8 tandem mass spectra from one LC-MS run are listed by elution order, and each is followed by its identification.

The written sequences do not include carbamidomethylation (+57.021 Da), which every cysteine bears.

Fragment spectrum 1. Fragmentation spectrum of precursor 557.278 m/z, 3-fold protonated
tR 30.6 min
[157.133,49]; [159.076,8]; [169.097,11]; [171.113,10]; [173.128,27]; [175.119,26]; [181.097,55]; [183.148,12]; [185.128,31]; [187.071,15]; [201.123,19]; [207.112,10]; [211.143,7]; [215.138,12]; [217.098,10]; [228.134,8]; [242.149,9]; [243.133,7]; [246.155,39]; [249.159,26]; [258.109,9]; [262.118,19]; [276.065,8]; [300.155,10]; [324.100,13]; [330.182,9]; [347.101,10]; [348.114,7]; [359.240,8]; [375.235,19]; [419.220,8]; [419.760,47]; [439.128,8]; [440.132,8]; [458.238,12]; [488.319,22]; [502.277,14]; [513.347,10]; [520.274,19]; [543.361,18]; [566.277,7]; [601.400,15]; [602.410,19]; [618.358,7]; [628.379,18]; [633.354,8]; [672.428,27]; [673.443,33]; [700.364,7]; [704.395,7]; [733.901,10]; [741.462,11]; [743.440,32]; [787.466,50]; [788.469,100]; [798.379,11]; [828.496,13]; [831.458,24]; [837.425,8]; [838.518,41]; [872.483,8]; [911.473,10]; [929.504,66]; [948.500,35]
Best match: FNIEVETHEIPDAR
Conf.: 90%
Modifications: none; Molecular formula: C73H112N20O25; Observed mass: 1668.812 Da; Stretches of unproven order: F1-N2, I3-T7, E9-I10
Assignments:
[157.133,49] "none"; [159.076,8] "none"; [169.097,11] "none"; [171.113,10] "none"; [173.128,27] "none"; [175.119,26] "y1"; [181.097,55] "y3^2+"; [183.148,12] "none"; [185.128,31] "none"; [187.071,15] "none"; [201.123,19] "none"; [207.112,10] "none"; [211.143,7] "none"; [215.138,12] "none"; [217.098,10] "none"; [228.134,8] "none"; [242.149,9] "none"; [243.133,7] "none"; [246.155,39] "y2"; [249.159,26] "none"; [258.109,9] "none"; [262.118,19] "b2"; [276.065,8] "none"; [300.155,10] "none"; [324.100,13] "none"; [330.182,9] "none"; [347.101,10] "none"; [348.114,7] "none"; [359.240,8] "none"; [375.235,19] "none"; [419.220,8] "y7^2+"; [419.760,47] "none"; [439.128,8] "none"; [440.132,8] "none"; [458.238,12] "y4"; [488.319,22] "none"; [502.277,14] "none"; [513.347,10] "none"; [520.274,19] "none"; [543.361,18] "none"; [566.277,7] "none"; [601.400,15] "none"; [602.410,19] "none"; [618.358,7] "none"; [628.379,18] "none"; [633.354,8] "none"; [672.428,27] "none"; [673.443,33] "none"; [700.364,7] "y6"; [704.395,7] "none"; [733.901,10] "none"; [741.462,11] "none"; [743.440,32] "none"; [787.466,50] "none"; [788.469,100] "none"; [798.379,11] "none"; [828.496,13] "none"; [831.458,24] "none"; [837.425,8] "y7"; [838.518,41] "none"; [872.483,8] "none"; [911.473,10] "none"; [929.504,66] "none"; [948.500,35] "none"

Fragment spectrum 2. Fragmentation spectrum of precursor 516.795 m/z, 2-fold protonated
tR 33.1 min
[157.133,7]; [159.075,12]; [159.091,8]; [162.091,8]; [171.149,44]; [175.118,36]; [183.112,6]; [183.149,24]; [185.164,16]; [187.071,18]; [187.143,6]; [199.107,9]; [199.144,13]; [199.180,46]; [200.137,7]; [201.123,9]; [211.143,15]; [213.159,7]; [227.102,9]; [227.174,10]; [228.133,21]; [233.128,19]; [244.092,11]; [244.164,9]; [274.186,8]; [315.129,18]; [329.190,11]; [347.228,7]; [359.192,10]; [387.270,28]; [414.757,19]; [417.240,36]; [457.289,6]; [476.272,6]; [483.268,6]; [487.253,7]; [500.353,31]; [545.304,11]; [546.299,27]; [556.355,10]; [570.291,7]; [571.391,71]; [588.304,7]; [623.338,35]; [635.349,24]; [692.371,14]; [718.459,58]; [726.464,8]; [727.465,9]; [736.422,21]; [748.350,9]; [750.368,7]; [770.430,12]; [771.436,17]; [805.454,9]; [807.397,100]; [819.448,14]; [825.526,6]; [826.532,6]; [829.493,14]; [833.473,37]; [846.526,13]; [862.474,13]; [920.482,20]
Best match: ADQFAILVR
Conf.: 99%
Modifications: none; Molecular formula: C47H77N13O13; Observed mass: 1031.575 Da; Stretches of unproven order: A1-D2
Assignments:
[157.133,7] "none"; [159.075,12] "a2"; [159.091,8] "none"; [162.091,8] "none"; [171.149,44] "none"; [175.118,36] "y1"; [183.112,6] "none"; [183.149,24] "none"; [185.164,16] "none"; [187.071,18] "b2"; [187.143,6] "none"; [199.107,9] "none"; [199.144,13] "none"; [199.180,46] "none"; [200.137,7] "none"; [201.123,9] "none"; [211.143,15] "none"; [213.159,7] "none"; [227.102,9] "none"; [227.174,10] "none"; [228.133,21] "none"; [233.128,19] "none"; [244.092,11] "none"; [244.164,9] "none"; [274.186,8] "y2"; [315.129,18] "b3"; [329.190,11] "none"; [347.228,7] "none"; [359.192,10] "none"; [387.270,28] "y3"; [414.757,19] "none"; [417.240,36] "none"; [457.289,6] "none"; [476.272,6] "none"; [483.268,6] "none"; [487.253,7] "none"; [500.353,31] "y4"; [545.304,11] "none"; [546.299,27] "none"; [556.355,10] "none"; [570.291,7] "none"; [571.391,71] "y5"; [588.304,7] "none"; [623.338,35] "none"; [635.349,24] "none"; [692.371,14] "none"; [718.459,58] "y6"; [726.464,8] "none"; [727.465,9] "none"; [736.422,21] "none"; [748.350,9] "none"; [750.368,7] "none"; [770.430,12] "none"; [771.436,17] "none"; [805.454,9] "none"; [807.397,100] "none"; [819.448,14] "none"; [825.526,6] "none"; [826.532,6] "none"; [829.493,14] "y7-NH3"; [833.473,37] "none"; [846.526,13] "none"; [862.474,13] "none"; [920.482,20] "none"
Apparently also in the isolation window: GSPEYWVAVVKPGR/3 at m/z 515.61, with y3 = 329.19 | y4 = 457.29 | y5 = 556.36 | y7 = 726.46 | y8 = 825.53

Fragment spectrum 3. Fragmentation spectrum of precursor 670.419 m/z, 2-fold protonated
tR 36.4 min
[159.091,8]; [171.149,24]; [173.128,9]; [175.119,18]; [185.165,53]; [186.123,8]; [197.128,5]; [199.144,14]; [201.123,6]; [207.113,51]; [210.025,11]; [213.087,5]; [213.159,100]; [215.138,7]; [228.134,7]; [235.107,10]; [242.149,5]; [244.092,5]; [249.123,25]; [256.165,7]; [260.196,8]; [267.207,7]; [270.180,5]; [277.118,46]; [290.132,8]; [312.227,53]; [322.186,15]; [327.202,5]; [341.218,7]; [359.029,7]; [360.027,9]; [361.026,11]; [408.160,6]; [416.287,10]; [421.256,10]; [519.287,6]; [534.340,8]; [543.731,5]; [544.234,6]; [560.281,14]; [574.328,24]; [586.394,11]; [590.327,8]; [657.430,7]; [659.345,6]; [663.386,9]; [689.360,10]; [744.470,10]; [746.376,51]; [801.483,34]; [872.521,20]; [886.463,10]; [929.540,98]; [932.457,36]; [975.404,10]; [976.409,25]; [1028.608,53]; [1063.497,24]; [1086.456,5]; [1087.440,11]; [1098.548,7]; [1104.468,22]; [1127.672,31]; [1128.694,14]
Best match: IVVVGAGSAGLGVLK
Conf.: 99%
Modifications: none; Molecular formula: C61H110N16O17; Observed mass: 1338.823 Da; Stretches of unproven order: I1-V2, G10-L11, G12-V13, L14-K15
Assignments:
[159.091,8] "none"; [171.149,24] "VV-CO internal"; [173.128,9] "none"; [175.119,18] "none"; [185.165,53] "a2"; [186.123,8] "none"; [197.128,5] "none"; [199.144,14] "VV internal"; [201.123,6] "none"; [207.113,51] "none"; [210.025,11] "none"; [213.087,5] "none"; [213.159,100] "b2"; [215.138,7] "none"; [228.134,7] "VGA internal"; [235.107,10] "none"; [242.149,5] "AGL internal"; [244.092,5] "none"; [249.123,25] "none"; [256.165,7] "VVG internal"; [260.196,8] "y2"; [267.207,7] "none"; [270.180,5] "LGV internal"; [277.118,46] "none"; [290.132,8] "none"; [312.227,53] "b3"; [322.186,15] "none"; [327.202,5] "VVGA internal"; [341.218,7] "none"; [359.029,7] "none"; [360.027,9] "none"; [361.026,11] "none"; [408.160,6] "none"; [416.287,10] "y4"; [421.256,10] "none"; [519.287,6] "none"; [534.340,8] "none"; [543.731,5] "none"; [544.234,6] "none"; [560.281,14] "none"; [574.328,24] "none"; [586.394,11] "y6"; [590.327,8] "none"; [657.430,7] "y7"; [659.345,6] "none"; [663.386,9] "none"; [689.360,10] "none"; [744.470,10] "y8"; [746.376,51] "none"; [801.483,34] "y9"; [872.521,20] "y10"; [886.463,10] "none"; [929.540,98] "y11"; [932.457,36] "none"; [975.404,10] "none"; [976.409,25] "none"; [1028.608,53] "y12"; [1063.497,24] "none"; [1086.456,5] "none"; [1087.440,11] "none"; [1098.548,7] "none"; [1104.468,22] "none"; [1127.672,31] "y13"; [1128.694,14] "none"
Apparently also in the isolation window: FEMWGDGLQTR/2 at m/z 670.31, with y1 = 175.12 | b2 = 277.12 | b3 = 408.16 | y5 = 574.33 | y6 = 689.36 | y7 = 746.38 | y8 = 932.46 | y9 = 1063.50

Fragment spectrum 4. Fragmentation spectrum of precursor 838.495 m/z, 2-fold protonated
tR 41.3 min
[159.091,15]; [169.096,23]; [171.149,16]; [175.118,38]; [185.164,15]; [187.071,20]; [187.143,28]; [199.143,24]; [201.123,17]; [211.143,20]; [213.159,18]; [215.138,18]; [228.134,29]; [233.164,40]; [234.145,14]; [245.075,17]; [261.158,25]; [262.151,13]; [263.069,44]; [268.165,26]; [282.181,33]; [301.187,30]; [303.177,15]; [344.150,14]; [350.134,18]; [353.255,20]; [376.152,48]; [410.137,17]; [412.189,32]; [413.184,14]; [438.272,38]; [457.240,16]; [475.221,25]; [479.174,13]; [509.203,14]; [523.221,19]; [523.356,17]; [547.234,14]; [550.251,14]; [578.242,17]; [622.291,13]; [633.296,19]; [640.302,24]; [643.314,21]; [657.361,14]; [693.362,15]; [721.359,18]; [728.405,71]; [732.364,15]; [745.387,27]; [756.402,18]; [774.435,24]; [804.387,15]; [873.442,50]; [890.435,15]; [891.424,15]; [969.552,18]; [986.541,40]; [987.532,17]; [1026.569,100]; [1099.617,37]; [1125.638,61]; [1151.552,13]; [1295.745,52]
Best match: LPAVGLVGQIPANTLGR
Conf.: 99%
Modifications: none; Molecular formula: C75H130N22O21; Observed mass: 1674.975 Da; Stretches of unproven order: L1-P2, Q9-I10, P11-G16
Assignments:
[159.091,15] "none"; [169.096,23] "none"; [171.149,16] "none"; [175.118,38] "y1"; [185.164,15] "none"; [187.071,20] "none"; [187.143,28] "none"; [199.143,24] "none"; [201.123,17] "none"; [211.143,20] "b2"; [213.159,18] "none"; [215.138,18] "none"; [228.134,29] "AVG internal"; [233.164,40] "none"; [234.145,14] "none"; [245.075,17] "none"; [261.158,25] "none"; [262.151,13] "none"; [263.069,44] "none"; [268.165,26] "PAV internal"; [282.181,33] "b3"; [301.187,30] "none"; [303.177,15] "none"; [344.150,14] "none"; [350.134,18] "none"; [353.255,20] "none"; [376.152,48] "none"; [410.137,17] "none"; [412.189,32] "none"; [413.184,14] "none"; [438.272,38] "b5"; [457.240,16] "none"; [475.221,25] "none"; [479.174,13] "none"; [509.203,14] "none"; [523.221,19] "none"; [523.356,17] "none"; [547.234,14] "none"; [550.251,14] "none"; [578.242,17] "none"; [622.291,13] "none"; [633.296,19] "none"; [640.302,24] "none"; [643.314,21] "none"; [657.361,14] "none"; [693.362,15] "none"; [721.359,18] "none"; [728.405,71] "y7"; [732.364,15] "none"; [745.387,27] "none"; [756.402,18] "none"; [774.435,24] "none"; [804.387,15] "none"; [873.442,50] "none"; [890.435,15] "none"; [891.424,15] "none"; [969.552,18] "y9"; [986.541,40] "none"; [987.532,17] "none"; [1026.569,100] "y10"; [1099.617,37] "none"; [1125.638,61] "y11"; [1151.552,13] "none"; [1295.745,52] "y13"

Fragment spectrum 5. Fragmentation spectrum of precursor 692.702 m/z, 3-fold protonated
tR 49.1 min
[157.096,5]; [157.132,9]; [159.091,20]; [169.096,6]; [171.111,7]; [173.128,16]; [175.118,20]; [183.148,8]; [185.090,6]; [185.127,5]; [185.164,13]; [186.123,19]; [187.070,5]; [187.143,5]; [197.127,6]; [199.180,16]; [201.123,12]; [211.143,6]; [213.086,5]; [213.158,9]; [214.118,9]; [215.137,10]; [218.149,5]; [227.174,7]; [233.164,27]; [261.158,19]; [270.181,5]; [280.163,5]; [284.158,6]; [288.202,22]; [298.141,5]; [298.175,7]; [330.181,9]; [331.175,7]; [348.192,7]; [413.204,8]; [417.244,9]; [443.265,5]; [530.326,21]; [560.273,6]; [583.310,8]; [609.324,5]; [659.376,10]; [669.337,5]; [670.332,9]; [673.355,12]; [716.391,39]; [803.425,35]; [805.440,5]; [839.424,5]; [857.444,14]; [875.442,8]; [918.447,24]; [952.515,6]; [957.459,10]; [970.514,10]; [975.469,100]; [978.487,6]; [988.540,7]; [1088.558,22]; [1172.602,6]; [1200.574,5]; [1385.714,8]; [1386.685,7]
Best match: FLSLTEPSLLGDSGELEIR
Conf.: 99%
Modifications: none; Molecular formula: C92H150N22O32; Observed mass: 2075.084 Da; Stretches of unproven order: F1-L2, L4-E6, P7-S8
Assignments:
[157.096,5] "PS-CO internal"; [157.132,9] "none"; [159.091,20] "none"; [169.096,6] "none"; [171.111,7] "LG internal"; [173.128,16] "LS-CO internal"; [175.118,20] "y1"; [183.148,8] "none"; [185.090,6] "PS internal"; [185.127,5] "none"; [185.164,13] "none"; [186.123,19] "none"; [187.070,5] "GE internal"; [187.143,5] "LT-CO internal"; [197.127,6] "LT-H2O internal"; [199.180,16] "LL-CO internal"; [201.123,12] "LS internal"; [211.143,6] "none"; [213.086,5] "none"; [213.158,9] "none"; [214.118,9] "none"; [215.137,10] "LT internal"; [218.149,5] "none"; [227.174,7] "LL internal"; [233.164,27] "a2"; [261.158,19] "b2"; [270.181,5] "none"; [280.163,5] "PSL-H2O internal"; [284.158,6] "none"; [288.202,22] "y2"; [298.141,5] "none"; [298.175,7] "PSL internal"; [330.181,9] "b3-H2O"; [331.175,7] "none"; [348.192,7] "b3"; [413.204,8] "none"; [417.244,9] "y3"; [443.265,5] "b4-H2O"; [530.326,21] "y4"; [560.273,6] "none"; [583.310,8] "PSLLGD internal"; [609.324,5] "none"; [659.376,10] "y5"; [669.337,5] "none"; [670.332,9] "none"; [673.355,12] "b6-H2O"; [716.391,39] "y6"; [803.425,35] "y7"; [805.440,5] "none"; [839.424,5] "none"; [857.444,14] "b8-H2O"; [875.442,8] "b8"; [918.447,24] "y8"; [952.515,6] "none"; [957.459,10] "y9-H2O"; [970.514,10] "b9-H2O"; [975.469,100] "y9"; [978.487,6] "none"; [988.540,7] "b9"; [1088.558,22] "y10"; [1172.602,6] "none"; [1200.574,5] "none"; [1385.714,8] "y13"; [1386.685,7] "none"

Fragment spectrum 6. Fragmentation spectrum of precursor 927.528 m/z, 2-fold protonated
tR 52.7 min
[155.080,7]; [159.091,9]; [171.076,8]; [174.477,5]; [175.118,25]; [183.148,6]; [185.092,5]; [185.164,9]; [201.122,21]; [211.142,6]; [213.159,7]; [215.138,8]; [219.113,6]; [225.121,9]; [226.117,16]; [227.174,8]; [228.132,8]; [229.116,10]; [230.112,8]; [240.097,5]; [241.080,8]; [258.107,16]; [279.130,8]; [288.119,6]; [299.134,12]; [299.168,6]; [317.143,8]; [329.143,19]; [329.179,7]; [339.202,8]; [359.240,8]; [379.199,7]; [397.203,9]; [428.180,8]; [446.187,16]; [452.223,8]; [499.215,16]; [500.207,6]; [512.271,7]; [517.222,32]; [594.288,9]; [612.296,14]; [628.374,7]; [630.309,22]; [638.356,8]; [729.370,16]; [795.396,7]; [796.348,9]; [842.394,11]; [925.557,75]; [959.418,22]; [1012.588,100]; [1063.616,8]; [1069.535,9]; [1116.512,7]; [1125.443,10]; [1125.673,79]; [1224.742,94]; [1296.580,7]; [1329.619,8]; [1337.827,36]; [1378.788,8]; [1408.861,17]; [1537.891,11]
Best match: STQEAIVLSPWVALAIR
Conf.: 99%
Modifications: none; Molecular formula: C85H140N22O24; Observed mass: 1853.041 Da; Stretches of unproven order: S1-Q3, P10-L14, A15-I16
Assignments:
[155.080,7] "none"; [159.091,9] "imm(W)"; [171.076,8] "b2-H2O"; [174.477,5] "none"; [175.118,25] "y1"; [183.148,6] "none"; [185.092,5] "SP internal"; [185.164,9] "IV-CO internal"; [201.122,21] "LS internal"; [211.142,6] "none"; [213.159,7] "IV internal"; [215.138,8] "none"; [219.113,6] "none"; [225.121,9] "none"; [226.117,16] "none"; [227.174,8] "none"; [228.132,8] "none"; [229.116,10] "none"; [230.112,8] "TQ internal"; [240.097,5] "QE-H2O internal"; [241.080,8] "none"; [258.107,16] "QE internal"; [279.130,8] "none"; [288.119,6] "none"; [299.134,12] "b3-H2O"; [299.168,6] "none"; [317.143,8] "b3"; [329.143,19] "QEA internal"; [329.179,7] "none"; [339.202,8] "none"; [359.240,8] "y3"; [379.199,7] "none"; [397.203,9] "none"; [428.180,8] "b4-H2O"; [446.187,16] "b4"; [452.223,8] "none"; [499.215,16] "b5-H2O"; [500.207,6] "none"; [512.271,7] "none"; [517.222,32] "b5"; [594.288,9] "none"; [612.296,14] "b6-H2O"; [628.374,7] "none"; [630.309,22] "b6"; [638.356,8] "none"; [729.370,16] "b7"; [795.396,7] "none"; [796.348,9] "none"; [842.394,11] "none"; [925.557,75] "y8"; [959.418,22] "none"; [1012.588,100] "y9"; [1063.616,8] "none"; [1069.535,9] "none"; [1116.512,7] "none"; [1125.443,10] "none"; [1125.673,79] "y10"; [1224.742,94] "y11"; [1296.580,7] "none"; [1329.619,8] "none"; [1337.827,36] "y12"; [1378.788,8] "none"; [1408.861,17] "y13"; [1537.891,11] "y14"

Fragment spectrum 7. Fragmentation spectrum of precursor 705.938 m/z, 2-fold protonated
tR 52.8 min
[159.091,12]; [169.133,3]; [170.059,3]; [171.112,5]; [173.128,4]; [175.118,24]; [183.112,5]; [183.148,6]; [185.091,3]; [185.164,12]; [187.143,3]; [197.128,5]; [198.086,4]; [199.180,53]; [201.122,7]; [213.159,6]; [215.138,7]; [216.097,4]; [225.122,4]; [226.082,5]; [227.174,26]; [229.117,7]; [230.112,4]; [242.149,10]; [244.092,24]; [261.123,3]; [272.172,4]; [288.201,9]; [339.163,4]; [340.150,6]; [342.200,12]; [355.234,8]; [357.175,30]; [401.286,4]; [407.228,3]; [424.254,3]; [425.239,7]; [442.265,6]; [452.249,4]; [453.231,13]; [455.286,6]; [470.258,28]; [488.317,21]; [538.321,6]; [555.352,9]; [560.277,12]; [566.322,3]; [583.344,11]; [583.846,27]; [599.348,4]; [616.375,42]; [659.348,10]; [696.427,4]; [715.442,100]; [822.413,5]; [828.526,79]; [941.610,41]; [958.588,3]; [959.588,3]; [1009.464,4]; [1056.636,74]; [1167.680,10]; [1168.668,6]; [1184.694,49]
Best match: LLQDLIVQSLLR
Conf.: 99%
Modifications: none; Molecular formula: C64H115N17O18; Observed mass: 1409.861 Da; Stretches of unproven order: none
Assignments:
[159.091,12] "none"; [169.133,3] "none"; [170.059,3] "none"; [171.112,5] "none"; [173.128,4] "SL-CO internal"; [175.118,24] "y1"; [183.112,5] "SL-H2O internal"; [183.148,6] "none"; [185.091,3] "none"; [185.164,12] "IV-CO internal"; [187.143,3] "none"; [197.128,5] "none"; [198.086,4] "QS-H2O internal"; [199.180,53] "a2"; [201.122,7] "SL internal"; [213.159,6] "IV internal"; [215.138,7] "none"; [216.097,4] "QS internal"; [225.122,4] "none"; [226.082,5] "none"; [227.174,26] "b2"; [229.117,7] "DL internal"; [230.112,4] "none"; [242.149,10] "LQ internal"; [244.092,24] "QD internal"; [261.123,3] "none"; [272.172,4] "none"; [288.201,9] "y2"; [339.163,4] "none"; [340.150,6] "none"; [342.200,12] "DLI internal"; [355.234,8] "b3"; [357.175,30] "LQD internal"; [401.286,4] "y3"; [407.228,3] "none"; [424.254,3] "none"; [425.239,7] "none"; [442.265,6] "a4"; [452.249,4] "b4-H2O"; [453.231,13] "b4-NH3"; [455.286,6] "none"; [470.258,28] "b4"; [488.317,21] "y4"; [538.321,6] "none"; [555.352,9] "a5"; [560.277,12] "none"; [566.322,3] "none"; [583.344,11] "b5"; [583.846,27] "y10-H2O^2+"; [599.348,4] "y5-NH3"; [616.375,42] "y5"; [659.348,10] "none"; [696.427,4] "b6"; [715.442,100] "y6"; [822.413,5] "none"; [828.526,79] "y7"; [941.610,41] "y8"; [958.588,3] "none"; [959.588,3] "none"; [1009.464,4] "none"; [1056.636,74] "y9"; [1167.680,10] "none"; [1168.668,6] "none"; [1184.694,49] "y10"

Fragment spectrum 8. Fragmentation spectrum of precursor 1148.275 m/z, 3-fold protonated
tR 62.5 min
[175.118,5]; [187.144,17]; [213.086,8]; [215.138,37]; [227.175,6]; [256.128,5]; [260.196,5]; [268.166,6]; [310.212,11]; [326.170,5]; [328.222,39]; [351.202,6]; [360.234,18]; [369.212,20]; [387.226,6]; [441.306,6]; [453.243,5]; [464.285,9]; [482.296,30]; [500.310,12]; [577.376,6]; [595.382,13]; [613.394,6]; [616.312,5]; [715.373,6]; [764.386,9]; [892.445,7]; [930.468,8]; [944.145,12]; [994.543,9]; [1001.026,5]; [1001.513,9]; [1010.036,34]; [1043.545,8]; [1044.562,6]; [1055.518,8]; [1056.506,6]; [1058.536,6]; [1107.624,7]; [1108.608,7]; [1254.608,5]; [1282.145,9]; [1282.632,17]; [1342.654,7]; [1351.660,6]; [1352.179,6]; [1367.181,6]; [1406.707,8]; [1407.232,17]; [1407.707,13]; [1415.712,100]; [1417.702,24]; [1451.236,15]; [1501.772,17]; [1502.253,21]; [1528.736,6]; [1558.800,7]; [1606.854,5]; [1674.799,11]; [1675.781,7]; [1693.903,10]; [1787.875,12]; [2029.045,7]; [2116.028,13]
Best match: TLLITAPGLGQYVSGAILFEETLYQSTTDGRK
Conf.: 90%
Modifications: none; Molecular formula: C155H248N38O50; Observed mass: 3441.803 Da; Stretches of unproven order: T1-L2, G8-L9, G10-V13, G15-I17, F19-L23, S26-D29, G30-K32
Assignments:
[175.118,5] "none"; [187.144,17] "a2"; [213.086,8] "none"; [215.138,37] "b2"; [227.175,6] "LL internal"; [256.128,5] "none"; [260.196,5] "none"; [268.166,6] "PGL internal"; [310.212,11] "b3-H2O"; [326.170,5] "none"; [328.222,39] "b3"; [351.202,6] "none"; [360.234,18] "y3"; [369.212,20] "none"; [387.226,6] "none"; [441.306,6] "b4"; [453.243,5] "PGLGQ internal"; [464.285,9] "none"; [482.296,30] "none"; [500.310,12] "none"; [577.376,6] "none"; [595.382,13] "b6-H2O"; [613.394,6] "b6"; [616.312,5] "none"; [715.373,6] "none"; [764.386,9] "y7"; [892.445,7] "y8"; [930.468,8] "none"; [944.145,12] "none"; [994.543,9] "none"; [1001.026,5] "none"; [1001.513,9] "none"; [1010.036,34] "none"; [1043.545,8] "none"; [1044.562,6] "none"; [1055.518,8] "y9"; [1056.506,6] "none"; [1058.536,6] "y19^2+"; [1107.624,7] "none"; [1108.608,7] "none"; [1254.608,5] "none"; [1282.145,9] "y23^2+"; [1282.632,17] "none"; [1342.654,7] "none"; [1351.660,6] "none"; [1352.179,6] "none"; [1367.181,6] "y25^2+"; [1406.707,8] "y26-H2O^2+"; [1407.232,17] "none"; [1407.707,13] "none"; [1415.712,100] "y26^2+"; [1417.702,24] "none"; [1451.236,15] "y27^2+"; [1501.772,17] "y28^2+"; [1502.253,21] "none"; [1528.736,6] "none"; [1558.800,7] "none"; [1606.854,5] "none"; [1674.799,11] "y14"; [1675.781,7] "none"; [1693.903,10] "none"; [1787.875,12] "y15"; [2029.045,7] "y18"; [2116.028,13] "y19"

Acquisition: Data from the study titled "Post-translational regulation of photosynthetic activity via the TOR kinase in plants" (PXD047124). The sample comes from Nicotiana benthamiana. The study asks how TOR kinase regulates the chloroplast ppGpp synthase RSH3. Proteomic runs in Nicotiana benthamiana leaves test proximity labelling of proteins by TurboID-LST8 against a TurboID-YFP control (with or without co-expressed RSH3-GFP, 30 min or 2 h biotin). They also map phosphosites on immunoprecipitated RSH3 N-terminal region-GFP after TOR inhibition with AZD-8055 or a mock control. Recorded for this sample: material: leaf; treatment: biotin labelling; time: 30 min; extract: streptavidin enrichment of biotinylated proteins. The sample was digested using trypsin. Setup: Q Exactive, HCD.